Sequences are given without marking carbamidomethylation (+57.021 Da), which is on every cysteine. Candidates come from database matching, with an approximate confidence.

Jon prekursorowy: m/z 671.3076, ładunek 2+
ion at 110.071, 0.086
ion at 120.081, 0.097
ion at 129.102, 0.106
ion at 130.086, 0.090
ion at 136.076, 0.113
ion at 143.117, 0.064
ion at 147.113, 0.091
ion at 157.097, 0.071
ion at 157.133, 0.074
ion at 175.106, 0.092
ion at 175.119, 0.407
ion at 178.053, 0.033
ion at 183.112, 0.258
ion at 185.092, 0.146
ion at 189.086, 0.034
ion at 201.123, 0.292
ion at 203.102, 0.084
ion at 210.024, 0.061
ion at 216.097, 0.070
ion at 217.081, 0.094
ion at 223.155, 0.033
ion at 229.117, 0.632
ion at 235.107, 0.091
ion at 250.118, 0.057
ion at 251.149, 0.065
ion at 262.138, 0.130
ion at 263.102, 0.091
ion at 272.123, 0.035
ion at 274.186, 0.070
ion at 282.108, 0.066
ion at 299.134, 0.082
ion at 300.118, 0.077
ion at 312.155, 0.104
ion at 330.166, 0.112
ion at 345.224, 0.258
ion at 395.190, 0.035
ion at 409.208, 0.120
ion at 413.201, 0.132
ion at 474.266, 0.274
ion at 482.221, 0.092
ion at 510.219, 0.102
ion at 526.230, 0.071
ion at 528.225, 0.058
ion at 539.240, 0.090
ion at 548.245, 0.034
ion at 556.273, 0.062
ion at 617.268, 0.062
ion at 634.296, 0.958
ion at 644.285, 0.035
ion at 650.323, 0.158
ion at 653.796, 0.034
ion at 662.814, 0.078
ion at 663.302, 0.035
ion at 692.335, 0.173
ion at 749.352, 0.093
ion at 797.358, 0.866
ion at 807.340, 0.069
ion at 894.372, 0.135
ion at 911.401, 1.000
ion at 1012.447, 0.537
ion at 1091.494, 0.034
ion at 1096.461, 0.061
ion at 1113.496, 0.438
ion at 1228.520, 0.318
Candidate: LDTTNYCEAVR
Estimated confidence: near certain, 99%
Modifications: only the fixed ones
Formula: C55H88N16O21S
Mass error: -1.8 ppm
Bonds covered: 10 of 10
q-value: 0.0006
Taxon: Dictyostelium discoideum
Annotated peaks: y7 (911.401); y5 (634.296); y6 (797.358); b2 (229.117); y8 (1012.447); y9 (1113.496); y1 (175.119); y10 (1228.520); a2 (201.123); y4 (474.266); y3 (345.224); internal TT-H2O (185.092); y7-NH3 (894.372); b4-H2O (413.201); imm. Y (136.076); b3 (330.166); b3-H2O (312.155); internal DT (217.081); internal TT-CO (175.106); internal TT (203.102); internal TN (216.097); y2 (274.186); y5-NH3 (617.268); y9-NH3 (1096.461); b5-NH3 (528.225); y9-H2O^2 (548.245); internal DT-CO (189.086)

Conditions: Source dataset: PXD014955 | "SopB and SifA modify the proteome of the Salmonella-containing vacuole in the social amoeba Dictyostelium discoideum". Species listed for the study: Dictyostelium discoideum and Salmonella enterica subsp. enterica serovar Typhimurium str. 14028S. Enzyme used for proteolysis: trypsin. The instrument was Q Exactive, and the fragmentation method was HCD.